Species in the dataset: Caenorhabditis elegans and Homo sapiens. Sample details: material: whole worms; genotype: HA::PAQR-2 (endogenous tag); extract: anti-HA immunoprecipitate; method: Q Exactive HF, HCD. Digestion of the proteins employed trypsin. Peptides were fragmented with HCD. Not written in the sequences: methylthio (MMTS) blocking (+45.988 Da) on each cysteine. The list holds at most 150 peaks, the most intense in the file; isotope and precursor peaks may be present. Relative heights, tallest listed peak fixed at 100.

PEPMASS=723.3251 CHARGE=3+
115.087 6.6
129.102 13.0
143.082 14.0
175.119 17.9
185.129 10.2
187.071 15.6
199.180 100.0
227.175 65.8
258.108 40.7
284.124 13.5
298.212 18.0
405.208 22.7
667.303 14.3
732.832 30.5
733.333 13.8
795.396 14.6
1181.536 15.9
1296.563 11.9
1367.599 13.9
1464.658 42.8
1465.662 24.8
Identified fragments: [(175.119, "y1 +R"), (405.208, "y3 +TE"), (667.303, "y5 +FD"), (795.396, "y6 +K"), (1181.536, "y9 +EQE"), (1296.563, "y10 +D"), (1367.599, "y11 +A"), (1464.658, "y12 +P"), (732.832, "y12^2"), (227.175, "b2 +LL"), (298.212, "b3 +A"), (199.180, "a2"), (115.087, "internal AA-CO"), (143.082, "internal AA"), (185.129, "internal LA"), (187.071, "internal AD"), (258.108, "internal EQ"), (284.124, "internal PAD"), (733.333, "y12^2 isotope"), (1465.662, "y12 isotope")]
First choice: LLAADACPADEQEKFDTER, probability 99%
Modifications: only the fixed ones
Molecular formula: C90H142N24O34S2
Monoisotopic mass: 2166.9562 Da
Error: -1.2 ppm
Bond coverage: 10 of 18
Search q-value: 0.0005
Protein match: Papilin (mig-6, O76840)
Species: Caenorhabditis elegans
Observed mass: 2166.953 Da
Order taken from the database: A4-C7, E11-E13, F15-D16, T17-E18